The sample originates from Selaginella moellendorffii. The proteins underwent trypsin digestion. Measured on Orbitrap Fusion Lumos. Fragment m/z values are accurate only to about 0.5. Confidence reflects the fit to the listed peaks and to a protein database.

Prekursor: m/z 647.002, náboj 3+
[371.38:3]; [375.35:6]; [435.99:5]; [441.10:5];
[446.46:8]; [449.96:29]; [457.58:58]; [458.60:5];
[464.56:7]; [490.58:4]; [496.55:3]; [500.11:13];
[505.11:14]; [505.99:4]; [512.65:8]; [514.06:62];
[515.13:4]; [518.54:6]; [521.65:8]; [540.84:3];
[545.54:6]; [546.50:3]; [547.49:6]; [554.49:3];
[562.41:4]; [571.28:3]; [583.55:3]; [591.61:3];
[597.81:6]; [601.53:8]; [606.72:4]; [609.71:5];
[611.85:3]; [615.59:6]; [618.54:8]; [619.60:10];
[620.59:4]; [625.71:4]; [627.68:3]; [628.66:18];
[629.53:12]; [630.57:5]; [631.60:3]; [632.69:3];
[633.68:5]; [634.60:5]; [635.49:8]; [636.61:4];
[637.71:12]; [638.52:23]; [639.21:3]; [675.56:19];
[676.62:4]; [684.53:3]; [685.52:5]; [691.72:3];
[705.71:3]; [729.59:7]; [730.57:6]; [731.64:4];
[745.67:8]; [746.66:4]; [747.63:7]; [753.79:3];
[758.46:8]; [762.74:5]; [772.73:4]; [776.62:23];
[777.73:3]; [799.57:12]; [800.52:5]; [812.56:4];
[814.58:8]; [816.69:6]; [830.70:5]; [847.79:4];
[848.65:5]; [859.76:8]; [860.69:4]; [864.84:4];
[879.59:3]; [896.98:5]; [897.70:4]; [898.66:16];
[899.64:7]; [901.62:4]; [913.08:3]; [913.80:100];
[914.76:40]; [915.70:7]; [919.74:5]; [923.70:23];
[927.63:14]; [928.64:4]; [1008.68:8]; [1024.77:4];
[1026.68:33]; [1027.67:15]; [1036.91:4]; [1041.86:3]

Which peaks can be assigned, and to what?
913.80 = y9 | 514.06 = b9++ | 457.58 = y9++ | 914.76 = y9 isotope | 1026.68 = b9 | 449.96 = b8++ | 628.66 = y12++ | 898.66 = b8 | 1027.67 = b9 isotope | 505.11 = b9-H2O++ | 799.57 = b7 | 619.60 = y12-H2O++ | 521.65 = y10++ | 745.67 = y7 | 899.64 = b8 isotope | 816.69 = y8 | 800.52 = b7 isotope | 746.66 = y7 isotope | 684.53 = b6 | 1041.86 = y10

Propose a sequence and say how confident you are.
GNHFDLDVQPADTVIAVK [99%]